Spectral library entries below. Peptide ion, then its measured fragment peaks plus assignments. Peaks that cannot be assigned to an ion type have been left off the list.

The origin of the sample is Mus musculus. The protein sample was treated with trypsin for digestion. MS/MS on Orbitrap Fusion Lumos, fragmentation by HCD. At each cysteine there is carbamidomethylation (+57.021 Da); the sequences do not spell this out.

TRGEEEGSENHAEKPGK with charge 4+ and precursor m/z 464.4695
129.102 ... 0.815 "y1-H2O"
130.086 ... 0.164 "y1-NH3"
147.112 ... 0.267 "y1"
187.071 ... 0.106 "int(GE)"
204.134 ... 0.229 "y2"
241.130 ... 0.258 "b2-NH3"
258.154 ... 0.222 "b2"
283.176 ... 0.166 "y3-H2O"
301.187 ... 0.971 "y3"
315.182 ... 0.188 "b3"
383.714 ... 0.223 "y7++"
416.225 ... 0.519 "a4"
426.215 ... 0.120 "b4-H2O"
429.280 ... 0.162 "y4"
432.222 ... 0.077 "y8-NH3++"
440.737 ... 0.164 "y8++"
444.222 ... 0.882 "b4"
466.241 ... 0.088 "int(HAEK)"
496.250 ... 0.196 "y9-H2O++"
505.260 ... 0.124 "y9++"
545.268 ... 0.468 "a5"
548.774 ... 0.234 "y10++"
555.256 ... 0.162 "b5-H2O"
558.319 ... 0.143 "y5"
568.279 ... 0.270 "y11-H2O++"
573.264 ... 1.000 "b5"
577.286 ... 0.572 "y11++"
629.362 ... 0.372 "y6"
632.802 ... 0.171 "y12-H2O++"
641.803 ... 0.083 "y12++"
702.317 ... 0.101 "b6"
766.411 ... 0.149 "y7"
Probability: 99%

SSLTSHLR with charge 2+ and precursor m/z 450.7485
147.076 ... 0.342 "a2"
157.061 ... 0.170 "b2-H2O"
158.093 ... 0.052 "y1-NH3"
175.071 ... 0.161 "b2"
175.119 ... 0.201 "y1"
425.259 ... 0.042 "y3"
709.402 ... 0.053 "y6-NH3"
726.427 ... 1.000 "y6"
795.441 ... 0.037 "y7-H2O"
813.456 ... 0.092 "y7"
Probability: 90%

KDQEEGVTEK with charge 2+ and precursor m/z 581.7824
129.104 ... 1.000 "y1-H2O"
130.087 ... 0.309 "y1-NH3"
147.115 ... 0.479 "y1"
226.122 ... 0.149 "b2-H2O"
244.135 ... 0.124 "b2"
258.149 ... 0.350 "y2-H2O"
276.159 ... 0.147 "y2"
355.163 ... 0.059 "b3-NH3"
373.141 ... 0.093 "int(DQE)"
377.209 ... 0.439 "y3"
533.299 ... 0.252 "y5"
572.779 ... 0.104 "p-H2O++"
573.279 ... 0.157 "p-NH3++"
613.254 ... 0.092 "b5-NH3"
630.279 ... 0.101 "b5"
644.329 ... 0.062 "y6-H2O"
662.347 ... 0.214 "y6"
687.301 ... 0.187 "b6"
768.364 ... 0.104 "b7-H2O"
773.381 ... 0.095 "y7-H2O"
786.377 ... 0.198 "b7"
791.389 ... 0.239 "y7"
869.419 ... 0.124 "b8-H2O"
887.407 ... 0.087 "b8"
902.428 ... 0.172 "y8-NH3"
919.448 ... 0.331 "y8"
998.464 ... 0.064 "b9-H2O"
999.434 ... 0.066 "b9-NH3"
1016.462 ... 0.210 "b9"
1034.473 ... 0.724 "y9"
Probability: 99%

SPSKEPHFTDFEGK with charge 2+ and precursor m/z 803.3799
120.081 ... 0.111 "immonium F"
129.102 ... 0.697 "y1-H2O"
130.086 ... 0.115 "y1-NH3"
147.113 ... 0.167 "y1"
157.097 ... 0.511 "a2"
185.092 ... 0.429 "b2"
186.125 ... 0.114 "y2-H2O"
204.134 ... 0.539 "y2"
216.135 ... 0.227 "int(SK)"
235.119 ... 0.416 "int(PH)"
254.116 ... 0.126 "b3-H2O"
258.148 ... 0.075 "int(KE)"
272.123 ... 0.099 "b3"
285.135 ... 0.103 "int(HF)"
313.188 ... 0.148 "int(PSK)"
315.167 ... 0.189 "y3-H2O"
333.181 ... 0.136 "y3"
364.156 ... 0.145 "int(FTD)"
382.193 ... 0.131 "b7++"
400.221 ... 0.163 "b4"
442.229 ... 0.153 "int(PSKE)"
480.250 ... 0.238 "y4"
483.240 ... 0.142 "int(PHFT)"
490.731 ... 0.072 "y8++"
511.251 ... 0.356 "b5-H2O"
529.266 ... 0.438 "b5"
539.259 ... 0.077 "y9++"
563.767 ... 0.084 "b10++"
595.276 ... 0.161 "y5"
598.265 ... 0.271 "int(PHFTD)"
696.325 ... 0.293 "y6"
763.373 ... 0.085 "b7"
843.394 ... 0.374 "y7"
980.454 ... 0.276 "y8"
1059.485 ... 0.150 "y9-H2O"
1077.510 ... 1.000 "y9"
1126.514 ... 0.093 "b10"
1188.538 ... 0.158 "y10-H2O"
1206.557 ... 0.130 "y10"
1334.646 ... 0.074 "y11"
1402.653 ... 0.082 "b12"
1421.689 ... 0.174 "y12"
Probability: 99%